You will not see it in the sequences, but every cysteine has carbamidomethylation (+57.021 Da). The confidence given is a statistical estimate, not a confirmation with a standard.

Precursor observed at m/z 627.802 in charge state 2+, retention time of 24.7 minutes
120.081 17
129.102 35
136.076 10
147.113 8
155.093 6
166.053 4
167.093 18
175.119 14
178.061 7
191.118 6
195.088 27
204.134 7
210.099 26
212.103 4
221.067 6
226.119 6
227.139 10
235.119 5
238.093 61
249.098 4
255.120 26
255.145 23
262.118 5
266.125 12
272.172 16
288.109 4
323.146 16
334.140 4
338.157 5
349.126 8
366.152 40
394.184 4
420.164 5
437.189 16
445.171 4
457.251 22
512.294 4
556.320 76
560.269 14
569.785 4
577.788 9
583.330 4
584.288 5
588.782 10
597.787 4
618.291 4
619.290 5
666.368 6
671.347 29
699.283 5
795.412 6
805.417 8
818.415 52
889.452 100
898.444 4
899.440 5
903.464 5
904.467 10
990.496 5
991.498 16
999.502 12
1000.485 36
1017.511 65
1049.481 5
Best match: [Carbamyl]-GHQAFDVGQPR
Reliability: 99%
Alternatives: none
Modifications: carbamylation on the N-terminus | Formula: C53H79N19O17 | Monoisotopic mass: 1253.5901 Da | Explained intensity: 66% | Residues whose order the peaks leave open: G8-Q9
Marked peaks: F immonium = 120.081, y1 = 175.119, a2 = 210.099, int(QP) = 226.119, b2 = 238.093, y2-NH3 = 255.145, int(HQ) = 266.125, y2 = 272.172, int(AFD) = 334.140, a3 = 338.157, b3-NH3 = 349.126, b3 = 366.152, b4-NH3 = 420.164, b4 = 437.189, y4 = 457.251, y5 = 556.320, y10++ = 577.788, precursor-NH3++ = 619.290, y6 = 671.347, b6 = 699.283, y7 = 818.415, y8 = 889.452, y9-H2O = 999.502, y9-NH3 = 1000.485, y9 = 1017.511

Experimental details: The sample was taken from Homo sapiens. Experimental condition: clinical group: histologically normal; time: adult; material: natural killer cells; extract: basic reversed-phase peptide fractionation; method: basic reversed-phase fractionation, LTQ Orbitrap Elite; fraction: 24. The proteins were cleaved with trypsin. MS2 fragmentation method: HCD.